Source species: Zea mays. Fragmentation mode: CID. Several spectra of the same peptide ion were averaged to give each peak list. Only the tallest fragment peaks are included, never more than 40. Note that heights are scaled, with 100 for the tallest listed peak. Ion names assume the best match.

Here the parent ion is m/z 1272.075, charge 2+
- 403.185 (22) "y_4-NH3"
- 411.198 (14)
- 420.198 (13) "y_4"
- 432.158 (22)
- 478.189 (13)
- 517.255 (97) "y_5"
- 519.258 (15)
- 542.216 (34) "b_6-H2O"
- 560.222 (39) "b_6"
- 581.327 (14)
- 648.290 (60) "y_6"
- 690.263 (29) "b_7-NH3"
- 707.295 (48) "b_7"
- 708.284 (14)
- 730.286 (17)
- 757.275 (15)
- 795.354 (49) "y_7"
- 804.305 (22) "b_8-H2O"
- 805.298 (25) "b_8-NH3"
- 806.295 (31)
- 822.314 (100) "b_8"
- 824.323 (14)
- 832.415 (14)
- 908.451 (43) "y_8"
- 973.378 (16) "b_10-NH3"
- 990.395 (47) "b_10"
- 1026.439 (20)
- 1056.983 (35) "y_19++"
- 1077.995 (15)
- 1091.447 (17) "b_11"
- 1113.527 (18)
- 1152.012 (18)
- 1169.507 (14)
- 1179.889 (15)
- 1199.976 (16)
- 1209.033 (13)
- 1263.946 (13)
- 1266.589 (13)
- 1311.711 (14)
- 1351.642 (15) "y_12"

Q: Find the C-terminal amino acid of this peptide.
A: It is lysine (K).

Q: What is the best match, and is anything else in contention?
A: GANSTEFDPATTSPC[Carbamidomethyl]VIFMPEGSK, confident, 99%

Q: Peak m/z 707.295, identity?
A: The annotation at m/z 707.295 is b_7, which stands for the first 7 residues (GANSTEF), charge 1+.

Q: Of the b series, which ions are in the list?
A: b6, b7, b8, b10 and b11.

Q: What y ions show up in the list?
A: y4, y5, y6, y7, y8, y12 and y19.

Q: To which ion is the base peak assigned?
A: m/z 822.314 is b_8: the first 8 residues (GANSTEFD), charge 1+.